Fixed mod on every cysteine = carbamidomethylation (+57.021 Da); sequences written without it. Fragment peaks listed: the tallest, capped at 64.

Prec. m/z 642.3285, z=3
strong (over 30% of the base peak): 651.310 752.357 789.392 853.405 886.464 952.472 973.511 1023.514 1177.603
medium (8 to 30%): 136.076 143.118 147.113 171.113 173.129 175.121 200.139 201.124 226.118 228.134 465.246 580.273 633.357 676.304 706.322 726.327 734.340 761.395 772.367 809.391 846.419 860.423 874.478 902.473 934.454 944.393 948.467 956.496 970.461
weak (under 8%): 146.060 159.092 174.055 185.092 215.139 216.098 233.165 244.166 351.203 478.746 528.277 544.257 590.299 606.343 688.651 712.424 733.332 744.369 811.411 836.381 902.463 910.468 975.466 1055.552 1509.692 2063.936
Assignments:
147.11 y1
351.20 y3
465.25 y4
580.27 y5
651.31 y6
752.36 y7
853.41 y8
952.47 y9
1023.51 y10
676.30 b6
789.39 b7
902.47 b8
973.51 b9
734.34 y7-H2O
836.38 y8-NH3
934.45 y9-H2O
544.26 b5-H2O
772.37 b7-NH3
478.75 b9-NH3++
1055.55 b10-NH3
528.28 b10-NH3++
761.40 a7
874.48 a8
143.12 internal AV-CO
171.11 internal AV
173.13 internal VT-CO
200.14 internal NL-CO
201.12 internal VT
228.13 internal NL
Call: FNKDGNLLAVTTADNGFK
Estimated probability: 99%
Not ruled out: none close
PTMs: none; Chemical formula: C85H133N23O28; Precursor mass error: -2.8 ppm; Matched intensity: 61%; Bonds covered: 11 of 17; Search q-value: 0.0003; Order taken from the database: F1-N6, G16-F17

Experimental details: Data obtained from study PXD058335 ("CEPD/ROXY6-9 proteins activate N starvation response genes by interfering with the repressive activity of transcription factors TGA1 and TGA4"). The origin of the sample is Arabidopsis thaliana. Sample details: strain: Col-0; material: root; treatment: biotin 150 µM, 1 h; extract: streptavidin pull-down of biotinylated proteins. Enzymatic digestion was performed using trypsin. Data were collected on Q Exactive HF. Peaks come from MaxQuant's processed lists, in which most multiply charged fragments are given as 1+.